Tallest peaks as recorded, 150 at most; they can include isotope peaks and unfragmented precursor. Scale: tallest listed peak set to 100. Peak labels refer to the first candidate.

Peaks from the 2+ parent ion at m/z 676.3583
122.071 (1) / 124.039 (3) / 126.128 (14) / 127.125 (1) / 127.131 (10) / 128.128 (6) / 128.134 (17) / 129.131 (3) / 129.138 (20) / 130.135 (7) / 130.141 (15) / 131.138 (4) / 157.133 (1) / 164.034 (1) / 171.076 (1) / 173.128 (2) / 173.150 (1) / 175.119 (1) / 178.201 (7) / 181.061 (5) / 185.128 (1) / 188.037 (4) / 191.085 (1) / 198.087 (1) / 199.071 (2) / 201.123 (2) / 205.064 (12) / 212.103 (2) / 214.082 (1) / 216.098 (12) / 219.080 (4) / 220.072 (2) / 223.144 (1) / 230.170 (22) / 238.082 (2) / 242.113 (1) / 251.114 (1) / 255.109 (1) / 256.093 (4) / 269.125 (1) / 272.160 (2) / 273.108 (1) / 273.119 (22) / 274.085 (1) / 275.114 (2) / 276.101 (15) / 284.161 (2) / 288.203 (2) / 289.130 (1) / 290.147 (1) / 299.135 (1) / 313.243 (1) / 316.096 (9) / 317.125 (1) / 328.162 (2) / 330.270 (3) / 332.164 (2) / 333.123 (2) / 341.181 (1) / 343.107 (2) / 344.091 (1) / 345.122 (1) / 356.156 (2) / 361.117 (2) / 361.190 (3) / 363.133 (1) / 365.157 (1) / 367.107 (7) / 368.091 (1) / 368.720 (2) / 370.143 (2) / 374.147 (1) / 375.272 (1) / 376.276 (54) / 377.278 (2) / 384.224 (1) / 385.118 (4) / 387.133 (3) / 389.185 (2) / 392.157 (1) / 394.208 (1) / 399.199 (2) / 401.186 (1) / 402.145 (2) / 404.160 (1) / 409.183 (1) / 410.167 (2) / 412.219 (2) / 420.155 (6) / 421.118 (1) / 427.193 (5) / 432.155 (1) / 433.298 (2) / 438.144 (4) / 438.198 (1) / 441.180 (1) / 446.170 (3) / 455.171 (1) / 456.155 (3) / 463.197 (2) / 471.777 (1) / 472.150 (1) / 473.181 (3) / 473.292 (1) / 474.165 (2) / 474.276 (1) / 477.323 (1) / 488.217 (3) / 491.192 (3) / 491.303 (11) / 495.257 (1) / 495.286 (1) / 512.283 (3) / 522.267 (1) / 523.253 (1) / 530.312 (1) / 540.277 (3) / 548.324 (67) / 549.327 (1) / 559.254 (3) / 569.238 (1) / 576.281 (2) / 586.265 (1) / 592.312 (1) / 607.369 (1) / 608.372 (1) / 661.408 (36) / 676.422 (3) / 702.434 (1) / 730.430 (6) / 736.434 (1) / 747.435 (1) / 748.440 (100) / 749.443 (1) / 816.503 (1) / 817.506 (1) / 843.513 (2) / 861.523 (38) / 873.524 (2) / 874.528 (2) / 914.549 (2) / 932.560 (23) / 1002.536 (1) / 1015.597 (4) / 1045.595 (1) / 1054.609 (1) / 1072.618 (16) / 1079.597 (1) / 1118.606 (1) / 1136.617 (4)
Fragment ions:
376.276 → y1
491.303 → y2
548.324 → y3
661.408 → y4
748.440 → y5
861.523 → y6
932.560 → y7
1079.597 → y8
1136.617 → y9
216.098 → b2
273.119 → b3
420.155 → b4
491.192 → b5
473.292 → y2-H2O
474.276 → y2-NH3
530.312 → y3-H2O
730.430 → y5-H2O
843.513 → y6-H2O
914.549 → y7-H2O
1015.597 → y8-CH4SO
1072.618 → y9-CH4SO
1118.606 → y9-H2O
198.087 → b2-H2O
199.071 → b2-NH3
255.109 → b3-H2O
256.093 → b3-NH3
356.156 → b4-CH4SO
402.145 → b4-H2O
427.193 → b5-CH4SO
473.181 → b5-H2O
474.165 → b5-NH3
540.277 → b6-CH4SO
586.265 → b6-H2O
392.157 → a4
463.197 → a5
157.133 → internal-AL-CO
173.128 → internal-LS-CO
185.128 → internal-AL
191.085 → internal-M(ox)A-CO
201.123 → internal-LS
205.064 → internal-GM(ox)
219.080 → internal-M(ox)A
272.160 → internal-ALS
276.101 → internal-GM(ox)A
332.164 → internal-M(ox)AL
333.123 → internal-QGM(ox)
389.185 → internal-GM(ox)AL
404.160 → internal-QGM(ox)A
230.170 → intact tag
126.128 → reporter ion
127.125 → reporter ion
127.131 → reporter ion
128.128 → reporter ion
128.134 → reporter ion
129.131 → reporter ion
129.138 → reporter ion
130.135 → reporter ion
130.141 → reporter ion
131.138 → reporter ion
377.278 → y1+i
549.327 → y3+i
749.443 → y5+i
Assignment: SQGM(ox)ALSLGDK(tmt)
How sure: firm, 99%
Alternatives: n/a
Mods: oxidation on M4 and a TMT 6/10/11-plex tag on K11
Mass error: +0.3 ppm
Bond coverage: 9 of 10
From protein: Coatomer subunit beta (Copb1, Q9JIF7)
Location: 933-943
Taxon: Mus musculus
Measured neutral mass: 1350.702 Da

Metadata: This one is from Mus musculus. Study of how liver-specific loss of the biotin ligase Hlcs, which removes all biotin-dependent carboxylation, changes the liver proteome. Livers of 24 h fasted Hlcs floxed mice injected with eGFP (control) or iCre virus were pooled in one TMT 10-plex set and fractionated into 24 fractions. Sample conditions: run type: fraction series; material: liver; genotype: Hlcs floxed; time: 24 h fasted; tmt mix: eGFP-injected control and iCre-injected Hlcs liver knockout; fraction: 20. Cleaved with trypsin. The instrument in this experiment was Orbitrap Fusion Lumos; ions were fragmented by HCD.